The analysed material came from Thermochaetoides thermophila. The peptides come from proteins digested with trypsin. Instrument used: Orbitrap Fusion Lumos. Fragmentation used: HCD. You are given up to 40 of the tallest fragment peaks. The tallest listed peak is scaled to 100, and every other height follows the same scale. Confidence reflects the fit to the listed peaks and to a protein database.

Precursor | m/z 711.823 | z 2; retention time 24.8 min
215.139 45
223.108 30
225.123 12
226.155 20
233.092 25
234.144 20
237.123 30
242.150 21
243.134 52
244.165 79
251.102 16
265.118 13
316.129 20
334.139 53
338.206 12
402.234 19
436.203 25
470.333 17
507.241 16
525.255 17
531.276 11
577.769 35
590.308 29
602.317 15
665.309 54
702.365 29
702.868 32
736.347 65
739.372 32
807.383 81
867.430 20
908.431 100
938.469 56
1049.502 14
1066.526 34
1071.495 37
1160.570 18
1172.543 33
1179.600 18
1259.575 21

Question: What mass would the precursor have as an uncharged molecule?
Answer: Evaluating 2 × (m/z − 1.00728) gives 1421.631 Da.

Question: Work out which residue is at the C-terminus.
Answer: Lysine (K).

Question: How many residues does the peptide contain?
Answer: It contains 14 residues.

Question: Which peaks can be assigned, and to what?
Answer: 234.144 y2, 436.203 y4, 507.241 y5, 665.309 y7, 736.347 y8, 807.383 y9, 908.431 y10, 1071.495 y11, 1172.543 y12, 1259.575 y13, 251.102 b2, 577.769 y12-H2O++, 233.092 b2-H2O, 334.139 b3-H2O, 223.108 a2, 237.123 int(TY-CO), 265.118 int(TY)

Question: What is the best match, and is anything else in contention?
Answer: YSTYTAASAASDSK (99%)

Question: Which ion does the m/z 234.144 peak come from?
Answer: At m/z 234.144: y2, corresponding to the last 2 residues (SK), charge 1+.

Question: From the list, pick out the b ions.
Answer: b2.